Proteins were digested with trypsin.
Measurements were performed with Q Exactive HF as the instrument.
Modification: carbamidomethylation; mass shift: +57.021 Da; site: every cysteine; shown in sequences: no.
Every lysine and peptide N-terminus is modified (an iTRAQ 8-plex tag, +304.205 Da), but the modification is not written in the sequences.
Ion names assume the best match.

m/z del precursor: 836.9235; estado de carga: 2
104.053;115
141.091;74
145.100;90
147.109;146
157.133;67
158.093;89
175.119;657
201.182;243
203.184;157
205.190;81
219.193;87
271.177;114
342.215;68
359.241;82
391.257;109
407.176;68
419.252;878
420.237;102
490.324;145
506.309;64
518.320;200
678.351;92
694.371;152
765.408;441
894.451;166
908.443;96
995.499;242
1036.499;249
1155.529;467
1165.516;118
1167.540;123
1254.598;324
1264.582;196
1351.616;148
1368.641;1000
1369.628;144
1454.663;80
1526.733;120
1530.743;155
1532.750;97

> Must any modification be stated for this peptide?
No modification to report.

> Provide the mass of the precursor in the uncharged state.
The m/z less the proton mass (1.00728), all multiplied by 2, is 1671.832 Da.

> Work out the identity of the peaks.
- y(1), 175.119
- y(3), 359.241
- y(4), 506.309
- y(6), 694.371
- y(7), 765.408
- y(8), 894.451
- y(9), 995.499
- y(10), 1155.529
- y(11), 1254.598
- b(1), 419.252
- b(2), 518.320
- b(3), 678.351
- b(5), 908.443
- b(7), 1036.499
- b(8), 1167.540
- y(1)-NH3, 158.093
- y(2)-NH3, 271.177
- y(3)-NH3, 342.215
- a(1), 391.257
- internal AGMF, 407.176
- immonium M, 104.053

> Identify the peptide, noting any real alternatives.
NVCTEAGMFAIR
Posterior probability: 0.99

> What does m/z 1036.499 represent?
The annotation at m/z 1036.499 is b(7), which stands for the first 7 residues (NVCTEAG), charge 1+.

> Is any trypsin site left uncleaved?
Zero missed sites.